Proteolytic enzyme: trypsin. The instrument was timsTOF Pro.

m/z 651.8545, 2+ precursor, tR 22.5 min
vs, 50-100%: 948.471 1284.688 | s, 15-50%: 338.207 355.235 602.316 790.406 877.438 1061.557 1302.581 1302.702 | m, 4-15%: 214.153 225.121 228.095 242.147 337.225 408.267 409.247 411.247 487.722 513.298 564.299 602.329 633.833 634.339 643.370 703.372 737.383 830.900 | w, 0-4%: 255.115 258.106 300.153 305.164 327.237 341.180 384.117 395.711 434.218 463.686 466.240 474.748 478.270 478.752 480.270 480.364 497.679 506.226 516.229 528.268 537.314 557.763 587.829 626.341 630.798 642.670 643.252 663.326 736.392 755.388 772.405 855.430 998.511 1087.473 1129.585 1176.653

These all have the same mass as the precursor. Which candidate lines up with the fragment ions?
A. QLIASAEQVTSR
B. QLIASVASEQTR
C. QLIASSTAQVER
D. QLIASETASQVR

Which one? C, QLIASSTAQVER. Match counts for b and y ions: 10 for A, 10 for B, 13 for C and 10 for D.

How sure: 99%
Peaks accounted for: y5 602.33 | y6 703.37 | y7 790.41 | y7^2+ 395.71 | y8 877.44 | y9 948.47 | y9^2+ 474.75 | y10 1061.56 | y11^2+ 587.83 | b2 242.15 | b3 355.24 | b5 513.30 | b8 772.41 | b2-NH3 225.12 | b3-H2O 337.23 | b3-NH3 338.21 | b4-H2O 408.27 | b4-NH3 409.25 | b8-NH3 755.39 | a2 214.15 | a3 327.24 | p 1302.70